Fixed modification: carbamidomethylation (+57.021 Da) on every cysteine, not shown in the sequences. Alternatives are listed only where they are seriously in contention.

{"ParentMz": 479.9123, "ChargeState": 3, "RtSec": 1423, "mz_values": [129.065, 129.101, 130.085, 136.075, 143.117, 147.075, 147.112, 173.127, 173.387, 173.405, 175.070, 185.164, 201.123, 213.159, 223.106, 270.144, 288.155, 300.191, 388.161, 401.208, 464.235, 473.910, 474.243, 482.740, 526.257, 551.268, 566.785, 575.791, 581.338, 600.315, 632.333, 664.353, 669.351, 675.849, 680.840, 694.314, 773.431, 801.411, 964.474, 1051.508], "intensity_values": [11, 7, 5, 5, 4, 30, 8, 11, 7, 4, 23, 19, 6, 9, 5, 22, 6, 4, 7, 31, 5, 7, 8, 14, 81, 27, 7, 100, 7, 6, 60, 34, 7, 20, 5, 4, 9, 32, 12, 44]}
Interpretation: SSLVSYHLSSTEK
Confidence: 99%
PTMs: none
Chemical formula: C62H100N16O23
Explained intensity: 90%
Cleavages seen: 10 of 12
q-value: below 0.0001
Taxon: Ferrimicrobium acidiphilum
Termini: one end was not made by the enzyme
Ion assignments: 147.112 -> y1; 464.235 -> y4; 551.268 -> y5; 664.353 -> y6; 801.411 -> y7; 401.208 -> y7²⁺; 964.474 -> y8; 482.740 -> y8²⁺; 1051.508 -> y9; 526.257 -> y9²⁺; 575.791 -> y10²⁺; 632.333 -> y11²⁺; 675.849 -> y12²⁺; 175.070 -> b2; 288.155 -> b3; 129.101 -> y1-H2O; 130.085 -> y1-NH3; 566.785 -> y10-H2O²⁺; 270.144 -> b3-H2O; 147.075 -> a2; 473.910 -> precursor-H2O³⁺; 173.127 -> int. SL-CO; 185.164 -> int. LV-CO; 201.123 -> int. SL; 213.159 -> int. LV; 300.191 -> int. SLV; 388.161 -> int. SYH; 136.075 -> imm(Y); 474.243 -> precursor-H2O³⁺ iso1

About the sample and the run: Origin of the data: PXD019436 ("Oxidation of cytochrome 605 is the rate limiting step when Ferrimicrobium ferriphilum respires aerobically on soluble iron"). organism=Ferrimicrobium acidiphilum DSM 19497. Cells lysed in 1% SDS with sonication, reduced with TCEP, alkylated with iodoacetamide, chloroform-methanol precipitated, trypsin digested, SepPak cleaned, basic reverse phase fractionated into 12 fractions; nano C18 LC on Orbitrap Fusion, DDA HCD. Sample conditions: run type: fraction series; strain: DSM 19497; material: cells; fraction: basic reverse phase fraction 08. Protease: trypsin. Setup: Orbitrap Fusion, HCD.